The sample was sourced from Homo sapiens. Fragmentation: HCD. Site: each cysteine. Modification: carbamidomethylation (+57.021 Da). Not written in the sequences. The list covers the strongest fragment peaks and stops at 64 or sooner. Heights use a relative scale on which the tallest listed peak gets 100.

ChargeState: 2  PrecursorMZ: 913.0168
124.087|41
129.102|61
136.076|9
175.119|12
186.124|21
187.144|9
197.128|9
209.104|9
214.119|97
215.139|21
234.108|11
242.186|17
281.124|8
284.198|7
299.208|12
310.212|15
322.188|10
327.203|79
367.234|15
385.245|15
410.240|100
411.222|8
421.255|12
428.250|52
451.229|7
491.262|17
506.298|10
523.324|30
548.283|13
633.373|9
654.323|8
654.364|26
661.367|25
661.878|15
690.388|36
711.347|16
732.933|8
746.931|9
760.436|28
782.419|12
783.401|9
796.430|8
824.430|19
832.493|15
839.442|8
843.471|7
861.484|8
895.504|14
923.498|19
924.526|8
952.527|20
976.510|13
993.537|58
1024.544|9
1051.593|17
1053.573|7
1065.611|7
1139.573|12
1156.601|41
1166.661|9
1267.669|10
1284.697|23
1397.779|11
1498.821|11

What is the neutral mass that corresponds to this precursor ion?
Result 1824.019 Da; calc: (m/z − 1.00728) × 2.

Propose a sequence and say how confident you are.
1. (carb)-GILTLKYPIEHGIITN, 0.99

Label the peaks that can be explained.
234.108 (y2 +TN), 654.364 (y6), 783.401 (y7 +E), 993.537 (y9 +PI), 1156.601 (y10 +Y), 1284.697 (y11 +K), 1397.779 (y12 +L), 1498.821 (y13 +T), 214.119 (b2 +(carb)-GI), 327.203 (b3 +L), 428.250 (b4 +T), 832.493 (b7 +LKY), 976.510 (y9-NH3), 1139.573 (y10-NH3), 1267.669 (y11-NH3), 690.388 (y12-H2O^2), 410.240 (b4-H2O), 523.324 (b5-H2O), 186.124 (a2), 299.208 (a3), 187.144 (internal LT-CO), 197.128 (internal LT-H2O), 215.139 (internal LT), 242.186 (internal LK), 284.198 (internal GII), 385.245 (internal GIIT), 421.255 (internal HGII), 506.298 (internal TLKY), 136.076 (imm. Y)

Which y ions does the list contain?
y2, y6, y7, y9, y10, y11, y12 and y13.

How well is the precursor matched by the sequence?
The theoretical m/z is 913.0145, which gives an error of +2.5 ppm.

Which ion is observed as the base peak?
m/z 410.240 is identified as b4-H2O, representing the first 4 residues (GILT), charge 1+ after loss of water.

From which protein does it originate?
Actin, alpha skeletal muscle (ACTA1, P68133), residues 65 to 80 (other genes whose proteins hold it: 3).